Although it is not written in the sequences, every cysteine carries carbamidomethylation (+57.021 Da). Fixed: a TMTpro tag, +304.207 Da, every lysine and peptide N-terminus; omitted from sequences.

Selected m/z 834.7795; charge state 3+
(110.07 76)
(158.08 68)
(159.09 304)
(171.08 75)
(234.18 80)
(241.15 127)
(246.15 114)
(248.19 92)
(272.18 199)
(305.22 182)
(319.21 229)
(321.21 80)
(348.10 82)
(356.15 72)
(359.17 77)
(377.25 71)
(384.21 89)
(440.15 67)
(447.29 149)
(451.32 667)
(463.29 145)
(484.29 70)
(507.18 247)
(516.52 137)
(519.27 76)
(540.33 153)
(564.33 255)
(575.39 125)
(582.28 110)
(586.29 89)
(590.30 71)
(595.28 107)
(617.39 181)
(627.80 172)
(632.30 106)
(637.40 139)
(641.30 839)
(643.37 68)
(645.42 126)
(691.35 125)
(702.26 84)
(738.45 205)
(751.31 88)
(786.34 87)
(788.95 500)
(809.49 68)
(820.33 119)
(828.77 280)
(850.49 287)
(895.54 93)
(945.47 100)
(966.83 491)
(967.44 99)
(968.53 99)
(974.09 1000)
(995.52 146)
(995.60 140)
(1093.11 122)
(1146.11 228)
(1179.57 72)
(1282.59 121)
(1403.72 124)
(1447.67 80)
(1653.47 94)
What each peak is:
| m/z | ion |
|---|---|
| 451.32 | y(1) +K |
| 637.40 | y(2) +W |
| 319.21 | y(2) 2+ |
| 738.45 | y(3) +T |
| 809.49 | y(4) +A |
| 463.29 | b(2) +AS |
| 564.33 | b(3) +T |
| 995.52 | b(7) |
| 643.37 | b(4)-H2O |
| 828.77 | p-H2O 3+ |
| 359.17 | int WAT |
| 159.09 | Imm-W |
Best candidate: ASTPNGYDNGIIWATWK, 90%
Mass error: -1.3 ppm | Intensity explained: 24% | Observed mass: 2501.317 Da | Residues the ladder does not order: A1-S2, P4-Y7, D8-W13

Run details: The analysed material came from Homo sapiens. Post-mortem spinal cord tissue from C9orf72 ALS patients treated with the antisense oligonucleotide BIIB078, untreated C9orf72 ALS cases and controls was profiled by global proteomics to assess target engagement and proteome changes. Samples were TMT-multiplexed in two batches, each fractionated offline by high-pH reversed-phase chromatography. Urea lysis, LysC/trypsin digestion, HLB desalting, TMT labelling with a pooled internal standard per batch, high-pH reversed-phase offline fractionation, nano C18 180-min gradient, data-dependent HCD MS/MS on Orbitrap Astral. Sample conditions: run type: fraction series; material: spinal cord tissue; extract: high-pH reversed-phase peptide fraction; fraction: 25. The peptides result from digestion with trypsin. How were the spectra acquired? On Orbitrap Astral, using HCD.